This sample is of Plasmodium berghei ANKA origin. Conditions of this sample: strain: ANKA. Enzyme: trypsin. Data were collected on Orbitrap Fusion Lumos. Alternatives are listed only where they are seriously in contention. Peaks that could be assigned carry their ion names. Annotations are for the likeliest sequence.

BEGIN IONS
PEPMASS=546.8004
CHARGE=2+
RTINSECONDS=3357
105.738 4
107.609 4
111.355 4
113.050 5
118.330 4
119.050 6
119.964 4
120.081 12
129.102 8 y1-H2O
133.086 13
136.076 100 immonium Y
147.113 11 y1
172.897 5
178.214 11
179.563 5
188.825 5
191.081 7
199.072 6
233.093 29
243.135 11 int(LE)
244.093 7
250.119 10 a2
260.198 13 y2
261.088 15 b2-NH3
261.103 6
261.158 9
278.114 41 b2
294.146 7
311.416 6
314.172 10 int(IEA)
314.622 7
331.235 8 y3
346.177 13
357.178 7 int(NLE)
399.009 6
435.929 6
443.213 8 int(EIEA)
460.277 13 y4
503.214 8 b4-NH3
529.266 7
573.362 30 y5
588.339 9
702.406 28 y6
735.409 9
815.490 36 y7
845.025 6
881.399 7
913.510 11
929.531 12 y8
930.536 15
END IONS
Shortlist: {"YNLEIEAIK": 0.99}
PTMs: none | Chemical formula: C50H81N11O16 | Precursor mass error: -0.0 ppm | Share of listed intensity explained: 59% | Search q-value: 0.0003 | Source protein: Repetitive organellar protein, putative (PBANKA_0301000, A0A509AHG7) | Organism: Plasmodium berghei | Precursor neutral mass: 1091.586 Da | Order not shown by the fragments: none